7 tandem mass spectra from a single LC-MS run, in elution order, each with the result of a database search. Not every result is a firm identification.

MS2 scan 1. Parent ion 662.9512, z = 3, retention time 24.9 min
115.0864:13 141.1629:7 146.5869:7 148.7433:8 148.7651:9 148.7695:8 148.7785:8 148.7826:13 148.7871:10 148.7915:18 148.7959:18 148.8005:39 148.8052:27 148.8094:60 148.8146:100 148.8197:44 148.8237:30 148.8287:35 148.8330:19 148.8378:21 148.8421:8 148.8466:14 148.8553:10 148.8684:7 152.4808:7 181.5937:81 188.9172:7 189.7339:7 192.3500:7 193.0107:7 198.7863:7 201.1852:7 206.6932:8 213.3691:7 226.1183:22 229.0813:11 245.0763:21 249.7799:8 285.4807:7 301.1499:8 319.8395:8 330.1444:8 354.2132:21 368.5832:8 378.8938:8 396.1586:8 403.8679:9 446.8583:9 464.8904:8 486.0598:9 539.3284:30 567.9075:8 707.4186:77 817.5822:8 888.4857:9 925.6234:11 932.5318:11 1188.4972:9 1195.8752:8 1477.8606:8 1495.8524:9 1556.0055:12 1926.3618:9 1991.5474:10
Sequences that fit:
- [+42.0106]-ADESS[+79.9663]DAAGEPQPAPAPVR: less likely
- [+42.0106]-ADES[+79.9663]SDAAGEPQPAPAPVR: less likely
Peak labels (top candidate):
115.0864 13 n/a
141.1629 7 n/a
146.5869 7 n/a
148.7433 8 n/a
148.7651 9 n/a
148.7695 8 n/a
148.7785 8 n/a
148.7826 13 n/a
148.7871 10 n/a
148.7915 18 n/a
148.7959 18 n/a
148.8005 39 n/a
148.8052 27 n/a
148.8094 60 n/a
148.8146 100 n/a
148.8197 44 n/a
148.8237 30 n/a
148.8287 35 n/a
148.8330 19 n/a
148.8378 21 n/a
148.8421 8 n/a
148.8466 14 n/a
148.8553 10 n/a
148.8684 7 n/a
152.4808 7 n/a
181.5937 81 n/a
188.9172 7 n/a
189.7339 7 n/a
192.3500 7 n/a
193.0107 7 n/a
198.7863 7 n/a
201.1852 7 n/a
206.6932 8 n/a
213.3691 7 n/a
226.1183 22 n/a
229.0813 11 b2
245.0763 21 n/a
249.7799 8 n/a
285.4807 7 n/a
301.1499 8 n/a
319.8395 8 n/a
330.1444 8 n/a
354.2132 21 y7 2+
368.5832 8 n/a
378.8938 8 n/a
396.1586 8 n/a
403.8679 9 n/a
446.8583 9 n/a
464.8904 8 n/a
486.0598 9 n/a
539.3284 30 y5
567.9075 8 n/a
707.4186 77 y7
817.5822 8 n/a
888.4857 9 n/a
925.6234 11 n/a
932.5318 11 y9
1188.4972 9 n/a
1195.8752 8 n/a
1477.8606 8 n/a
1495.8524 9 n/a
1556.0055 12 n/a
1926.3618 9 n/a
1991.5474 10 n/a

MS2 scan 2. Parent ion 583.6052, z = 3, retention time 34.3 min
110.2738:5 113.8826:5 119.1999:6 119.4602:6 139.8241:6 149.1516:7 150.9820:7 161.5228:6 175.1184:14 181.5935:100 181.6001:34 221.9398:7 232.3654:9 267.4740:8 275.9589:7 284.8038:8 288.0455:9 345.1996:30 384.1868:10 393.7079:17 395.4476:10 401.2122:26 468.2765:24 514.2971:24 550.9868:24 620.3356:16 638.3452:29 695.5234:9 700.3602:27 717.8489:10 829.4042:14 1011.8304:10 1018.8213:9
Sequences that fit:
- [+304.2071]-YST[+79.9663]PSEGEIPER: about even
- [+304.2071]-YS[+79.9663]TPSEGEIPER: less likely
- [+304.2071]-YSTPS[+79.9663]EGEIPER: less likely
Peak labels (top candidate):
110.2738 5 n/a
113.8826 5 n/a
119.1999 6 n/a
119.4602 6 n/a
139.8241 6 n/a
149.1516 7 n/a
150.9820 7 n/a
161.5228 6 n/a
175.1184 14 y1
181.5935 100 n/a
181.6001 34 n/a
221.9398 7 n/a
232.3654 9 n/a
267.4740 8 n/a
275.9589 7 n/a
284.8038 8 n/a
288.0455 9 n/a
345.1996 30 n/a
384.1868 10 y3-NH3
393.7079 17 n/a
395.4476 10 n/a
401.2122 26 y3
468.2765 24 b1
514.2971 24 y4
550.9868 24 n/a
620.3356 16 n/a
638.3452 29 b3-H3PO4
695.5234 9 n/a
700.3602 27 y6
717.8489 10 n/a
829.4042 14 y7
1011.8304 10 n/a
1018.8213 9 n/a

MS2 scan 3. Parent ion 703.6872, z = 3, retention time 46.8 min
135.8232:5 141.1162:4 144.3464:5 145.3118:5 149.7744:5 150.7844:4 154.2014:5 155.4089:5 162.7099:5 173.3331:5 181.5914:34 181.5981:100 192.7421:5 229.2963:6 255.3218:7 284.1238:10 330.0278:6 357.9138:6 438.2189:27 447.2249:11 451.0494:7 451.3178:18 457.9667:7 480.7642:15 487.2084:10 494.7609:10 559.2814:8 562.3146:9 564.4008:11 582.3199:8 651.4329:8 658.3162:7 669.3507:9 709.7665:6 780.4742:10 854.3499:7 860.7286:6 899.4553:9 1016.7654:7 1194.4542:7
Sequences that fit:
- [+304.2071]-YNSHS[+79.9663]LENESIK[+304.2071]: highly likely
Mods: a TMTpro tag on the N-terminus, phosphorylation on S5 and a TMTpro tag on K12
Chemical formula: C76[13C]14H144N19[15N]4O32P
Peak labels:
135.8232 5 n/a
141.1162 4 n/a
144.3464 5 n/a
145.3118 5 n/a
149.7744 5 n/a
150.7844 4 n/a
154.2014 5 n/a
155.4089 5 n/a
162.7099 5 n/a
173.3331 5 n/a
181.5914 34 n/a
181.5981 100 n/a
192.7421 5 n/a
229.2963 6 n/a
255.3218 7 n/a
284.1238 10 n/a
330.0278 6 n/a
357.9138 6 n/a
438.2189 27 b5-H3PO4 2+
447.2249 11 n/a
451.0494 7 n/a
451.3178 18 y1
457.9667 7 n/a
480.7642 15 n/a
487.2084 10 b5 2+
494.7609 10 b6-H3PO4 2+
559.2814 8 b7-H3PO4 2+
562.3146 9 n/a
564.4008 11 y2
582.3199 8 b2
651.4329 8 y3
658.3162 7 n/a
669.3507 9 b3
709.7665 6 n/a
780.4742 10 y4
854.3499 7 n/a
860.7286 6 n/a
899.4553 9 n/a
1016.7654 7 n/a
1194.4542 7 n/a

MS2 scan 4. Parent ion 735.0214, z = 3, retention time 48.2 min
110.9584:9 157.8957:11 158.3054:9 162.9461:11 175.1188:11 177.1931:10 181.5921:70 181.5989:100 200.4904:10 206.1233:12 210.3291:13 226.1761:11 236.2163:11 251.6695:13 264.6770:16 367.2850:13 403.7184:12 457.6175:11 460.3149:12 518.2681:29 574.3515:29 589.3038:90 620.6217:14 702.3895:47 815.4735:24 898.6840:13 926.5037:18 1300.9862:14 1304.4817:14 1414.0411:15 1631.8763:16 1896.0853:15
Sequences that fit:
- [+304.2071]-TS[+79.9663]VQTEDDQLIAGQSAR: about even
- [+304.2071]-T[+79.9663]SVQTEDDQLIAGQSAR: less likely
- [+304.2071]-TSVQT[+79.9663]EDDQLIAGQSAR: less likely
Peak labels (top candidate):
110.9584 9 n/a
157.8957 11 n/a
158.3054 9 n/a
162.9461 11 n/a
175.1188 11 y1
177.1931 10 n/a
181.5921 70 n/a
181.5989 100 n/a
200.4904 10 n/a
206.1233 12 n/a
210.3291 13 n/a
226.1761 11 n/a
236.2163 11 n/a
251.6695 13 n/a
264.6770 16 n/a
367.2850 13 n/a
403.7184 12 n/a
457.6175 11 n/a
460.3149 12 n/a
518.2681 29 y5
574.3515 29 b3-H3PO4
589.3038 90 y6
620.6217 14 n/a
702.3895 47 y7
815.4735 24 y8
898.6840 13 n/a
926.5037 18 y9-NH3
1300.9862 14 n/a
1304.4817 14 n/a
1414.0411 15 n/a
1631.8763 16 n/a
1896.0853 15 n/a

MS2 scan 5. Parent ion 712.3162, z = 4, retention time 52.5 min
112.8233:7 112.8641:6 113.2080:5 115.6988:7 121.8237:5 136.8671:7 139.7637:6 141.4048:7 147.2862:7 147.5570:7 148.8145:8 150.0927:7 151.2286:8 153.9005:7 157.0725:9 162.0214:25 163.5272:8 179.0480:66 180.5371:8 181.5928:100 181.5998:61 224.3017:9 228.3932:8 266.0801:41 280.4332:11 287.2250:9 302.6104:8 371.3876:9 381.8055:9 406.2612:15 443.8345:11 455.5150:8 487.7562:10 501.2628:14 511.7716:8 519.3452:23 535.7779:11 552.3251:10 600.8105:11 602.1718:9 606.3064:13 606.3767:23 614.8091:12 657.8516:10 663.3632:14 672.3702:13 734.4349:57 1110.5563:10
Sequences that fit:
- [+304.2071]-TLSQS[+79.9663]SESGTLPSGPPGHTM[+15.9949]EVSC[+57.0215]: about even
- [+304.2071]-TLSQSS[+79.9663]ESGTLPSGPPGHTM[+15.9949]EVSC[+57.0215]: less likely
- [+304.2071]-TLSQSSES[+79.9663]GTLPSGPPGHTM[+15.9949]EVSC[+57.0215]: less likely
Peak labels (top candidate):
112.8233 7 n/a
112.8641 6 n/a
113.2080 5 n/a
115.6988 7 n/a
121.8237 5 n/a
136.8671 7 n/a
139.7637 6 n/a
141.4048 7 n/a
147.2862 7 n/a
147.5570 7 n/a
148.8145 8 n/a
150.0927 7 n/a
151.2286 8 n/a
153.9005 7 n/a
157.0725 9 n/a
162.0214 25 n/a
163.5272 8 n/a
179.0480 66 y1
180.5371 8 n/a
181.5928 100 n/a
181.5998 61 n/a
224.3017 9 n/a
228.3932 8 n/a
266.0801 41 y2
280.4332 11 n/a
287.2250 9 n/a
302.6104 8 n/a
371.3876 9 n/a
381.8055 9 n/a
406.2612 15 b1
443.8345 11 n/a
455.5150 8 n/a
487.7562 10 n/a
501.2628 14 n/a
511.7716 8 n/a
519.3452 23 b2
535.7779 11 n/a
552.3251 10 n/a
600.8105 11 n/a
602.1718 9 n/a
606.3064 13 n/a
606.3767 23 b3
614.8091 12 n/a
657.8516 10 n/a
663.3632 14 n/a
672.3702 13 n/a
734.4349 57 b4
1110.5563 10 n/a

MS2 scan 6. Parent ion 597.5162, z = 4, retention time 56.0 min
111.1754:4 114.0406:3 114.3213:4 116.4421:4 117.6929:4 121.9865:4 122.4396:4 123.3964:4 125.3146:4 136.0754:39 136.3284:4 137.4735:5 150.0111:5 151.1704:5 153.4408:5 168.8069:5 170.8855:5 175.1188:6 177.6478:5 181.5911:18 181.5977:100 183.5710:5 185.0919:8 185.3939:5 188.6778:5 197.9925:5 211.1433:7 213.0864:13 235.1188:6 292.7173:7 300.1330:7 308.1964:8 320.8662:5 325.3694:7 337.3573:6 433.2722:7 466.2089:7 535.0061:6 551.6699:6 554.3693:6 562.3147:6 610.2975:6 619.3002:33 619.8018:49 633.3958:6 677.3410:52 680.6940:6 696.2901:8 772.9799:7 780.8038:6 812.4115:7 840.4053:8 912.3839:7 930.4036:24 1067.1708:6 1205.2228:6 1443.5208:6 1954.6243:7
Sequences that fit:
- [+304.2071]-GAEDYPDPPLPHS[+79.9663]YSSDR: less likely
- [+304.2071]-GAEDYPDPPLPHSYS[+79.9663]SDR: less likely
- [+304.2071]-GAEDYPDPPLPHSYSS[+79.9663]DR: less likely
Peak labels (top candidate):
111.1754 4 n/a
114.0406 3 n/a
114.3213 4 n/a
116.4421 4 n/a
117.6929 4 n/a
121.9865 4 n/a
122.4396 4 n/a
123.3964 4 n/a
125.3146 4 n/a
136.0754 39 imm(Y)
136.3284 4 n/a
137.4735 5 n/a
150.0111 5 n/a
151.1704 5 n/a
153.4408 5 n/a
168.8069 5 n/a
170.8855 5 n/a
175.1188 6 y1
177.6478 5 n/a
181.5911 18 n/a
181.5977 100 n/a
183.5710 5 n/a
185.0919 8 n/a
185.3939 5 n/a
188.6778 5 n/a
197.9925 5 n/a
211.1433 7 n/a
213.0864 13 n/a
235.1188 6 n/a
292.7173 7 n/a
300.1330 7 n/a
308.1964 8 internal-PPL
320.8662 5 n/a
325.3694 7 n/a
337.3573 6 n/a
433.2722 7 b2
466.2089 7 n/a
535.0061 6 n/a
551.6699 6 n/a
554.3693 6 n/a
562.3147 6 b3
610.2975 6 n/a
619.3002 33 y11-H3PO4 2+
619.8018 49 y11-H3PO4 2+ isotope
633.3958 6 n/a
677.3410 52 b4
680.6940 6 n/a
696.2901 8 y6-H3PO4
772.9799 7 n/a
780.8038 6 n/a
812.4115 7 a5
840.4053 8 b5
912.3839 7 n/a
930.4036 24 y8-H3PO4
1067.1708 6 n/a
1205.2228 6 n/a
1443.5208 6 n/a
1954.6243 7 n/a

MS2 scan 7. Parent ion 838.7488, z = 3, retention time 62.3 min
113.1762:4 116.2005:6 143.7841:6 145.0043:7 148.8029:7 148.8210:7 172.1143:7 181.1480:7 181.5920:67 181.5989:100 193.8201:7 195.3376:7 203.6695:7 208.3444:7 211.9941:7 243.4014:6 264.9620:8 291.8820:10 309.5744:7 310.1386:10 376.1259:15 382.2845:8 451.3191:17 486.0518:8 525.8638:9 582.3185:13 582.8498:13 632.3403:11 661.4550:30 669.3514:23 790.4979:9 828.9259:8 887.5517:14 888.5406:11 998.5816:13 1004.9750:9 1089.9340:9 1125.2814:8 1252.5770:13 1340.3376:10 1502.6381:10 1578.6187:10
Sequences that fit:
- [+304.2071]-GGYSPQEGGDPPT[+79.9663]PEPLK[+304.2071]: highly likely
Mods: a TMTpro tag on the N-terminus, phosphorylation on T13 and a TMTpro tag on K18
Chemical formula: C96[13C]14H171N22[15N]4O38P
Peak labels:
113.1762 4 n/a
116.2005 6 n/a
143.7841 6 n/a
145.0043 7 n/a
148.8029 7 n/a
148.8210 7 n/a
172.1143 7 n/a
181.1480 7 n/a
181.5920 67 n/a
181.5989 100 n/a
193.8201 7 n/a
195.3376 7 n/a
203.6695 7 n/a
208.3444 7 n/a
211.9941 7 n/a
243.4014 6 n/a
264.9620 8 n/a
291.8820 10 n/a
309.5744 7 n/a
310.1386 10 internal-DPP
376.1259 15 internal-PPT[+79.9663]
382.2845 8 n/a
451.3191 17 y1
486.0518 8 n/a
525.8638 9 n/a
582.3185 13 b3
582.8498 13 y8-H3PO4 2+
632.3403 11 n/a
661.4550 30 y3
669.3514 23 b4
790.4979 9 y4
828.9259 8 n/a
887.5517 14 y5
888.5406 11 n/a
998.5816 13 n/a
1004.9750 9 n/a
1089.9340 9 n/a
1125.2814 8 n/a
1252.5770 13 b10
1340.3376 10 n/a
1502.6381 10 n/a
1578.6187 10 n/a

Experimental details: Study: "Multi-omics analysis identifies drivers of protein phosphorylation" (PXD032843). Sample source (organism): Mus musculus. Urea lysis, reduction/alkylation, Lys-C/trypsin digestion, TMT16plex (heart, kidney) or TMT11plex (liver) labelling with pooled reference channel, Fe-NTA phosphopeptide enrichment; nanoLC on Orbitrap Eclipse/Lumos, SPS-MS3, FAIMS. Conditions of this sample: strain: Collaborative Cross strains (mixed in multiplex); material: heart; treatment: fasted 6 hours; extract: Fe-NTA phosphopeptide enrichment; multiplexed samples: male and female mice of 58 Collaborative Cross strains plus pooled reference. Proteolysis: trypsin. Note that fragmentation was by HCD.